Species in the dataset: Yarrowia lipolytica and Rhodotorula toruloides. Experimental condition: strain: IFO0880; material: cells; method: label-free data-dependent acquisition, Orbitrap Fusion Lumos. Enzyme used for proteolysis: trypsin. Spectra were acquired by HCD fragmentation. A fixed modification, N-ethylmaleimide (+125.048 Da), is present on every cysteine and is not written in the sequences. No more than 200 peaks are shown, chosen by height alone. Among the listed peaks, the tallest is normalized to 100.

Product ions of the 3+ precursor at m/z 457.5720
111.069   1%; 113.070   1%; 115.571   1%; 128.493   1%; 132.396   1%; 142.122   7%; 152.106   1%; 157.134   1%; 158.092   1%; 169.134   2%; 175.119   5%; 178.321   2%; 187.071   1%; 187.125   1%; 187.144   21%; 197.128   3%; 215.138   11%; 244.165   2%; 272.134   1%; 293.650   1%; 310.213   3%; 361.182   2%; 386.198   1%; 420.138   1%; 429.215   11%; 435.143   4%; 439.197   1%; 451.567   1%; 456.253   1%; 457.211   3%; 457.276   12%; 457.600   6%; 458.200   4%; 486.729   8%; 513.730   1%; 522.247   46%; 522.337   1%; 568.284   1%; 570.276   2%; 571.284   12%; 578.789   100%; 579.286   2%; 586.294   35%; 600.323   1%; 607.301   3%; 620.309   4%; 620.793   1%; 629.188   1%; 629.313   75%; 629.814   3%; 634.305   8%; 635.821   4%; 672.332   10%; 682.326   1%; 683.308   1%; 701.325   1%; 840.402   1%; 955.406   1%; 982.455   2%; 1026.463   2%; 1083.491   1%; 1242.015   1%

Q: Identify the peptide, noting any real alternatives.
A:
- ITIADRDPQGER | 0.99

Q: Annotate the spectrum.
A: y1 175.119 | y3 361.182 | y5 586.294 | y5²⁺ 293.650 | y6 701.325 | y7²⁺ 429.215 | y8²⁺ 486.729 | y9²⁺ 522.247 | y10²⁺ 578.789 | y10³⁺ 386.198 | y11²⁺ 629.313 | b2 215.138 | y1-NH3 158.092 | y5-H2O 568.284 | y6-H2O 683.308 | y7-NH3 840.402 | y9-NH3 1026.463 | y9-NH3²⁺ 513.730 | y10-NH3²⁺ 570.276 | y11-H2O²⁺ 620.309 | y11-NH3²⁺ 620.793 | b2-H2O 197.128 | b3-H2O 310.213 | a2 187.144 | prec-H2O³⁺ 451.567 | internal AD 187.071 | internal DR 272.134 | internal IADR 456.253 | internal ADRD 458.200 | y10²⁺ iso1 579.286 | y11²⁺ iso1 629.814